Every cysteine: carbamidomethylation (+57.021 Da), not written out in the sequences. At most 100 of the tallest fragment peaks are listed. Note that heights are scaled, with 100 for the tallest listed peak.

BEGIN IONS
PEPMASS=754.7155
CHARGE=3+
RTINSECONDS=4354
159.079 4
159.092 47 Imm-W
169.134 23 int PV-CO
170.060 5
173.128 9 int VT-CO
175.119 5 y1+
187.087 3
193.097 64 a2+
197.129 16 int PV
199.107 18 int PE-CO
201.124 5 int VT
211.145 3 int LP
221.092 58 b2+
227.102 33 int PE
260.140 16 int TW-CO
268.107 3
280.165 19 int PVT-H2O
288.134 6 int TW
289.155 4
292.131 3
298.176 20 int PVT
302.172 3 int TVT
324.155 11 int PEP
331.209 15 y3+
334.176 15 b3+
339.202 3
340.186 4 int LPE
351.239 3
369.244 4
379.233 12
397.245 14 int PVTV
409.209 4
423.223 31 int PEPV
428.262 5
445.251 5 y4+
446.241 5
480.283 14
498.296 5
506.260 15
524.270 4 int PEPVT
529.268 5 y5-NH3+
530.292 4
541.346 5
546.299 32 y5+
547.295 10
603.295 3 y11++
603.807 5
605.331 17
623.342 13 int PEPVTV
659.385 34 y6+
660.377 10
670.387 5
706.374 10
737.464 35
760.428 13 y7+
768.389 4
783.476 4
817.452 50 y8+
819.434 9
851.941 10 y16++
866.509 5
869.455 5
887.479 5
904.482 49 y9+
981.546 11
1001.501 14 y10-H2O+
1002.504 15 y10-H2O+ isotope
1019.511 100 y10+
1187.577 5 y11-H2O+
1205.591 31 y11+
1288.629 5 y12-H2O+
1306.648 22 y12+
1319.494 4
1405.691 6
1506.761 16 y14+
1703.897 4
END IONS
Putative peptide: GYLPEPVTVTWN[Deamidated]SGTLTNGVR
How sure: very high
Mods: deamidation on N12
Monoisotopic mass: 2261.1328 Da
Precursor error: -3.6 ppm
Explained intensity: 78%
Cleavages seen: 15 of 20
Measured neutral mass: 2261.125 Da
Order not shown by the fragments: G1-Y2, P4-E5, P6-V7, T8-V9, G19-V20

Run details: The specimen is from Homo sapiens. Recorded for this sample: strain: THP-1; material: nuclear lysate; treatment: IgG control immunoprecipitation. Proteins were proteolysed with trypsin. Fragmentation: HCD; instrument: Q Exactive.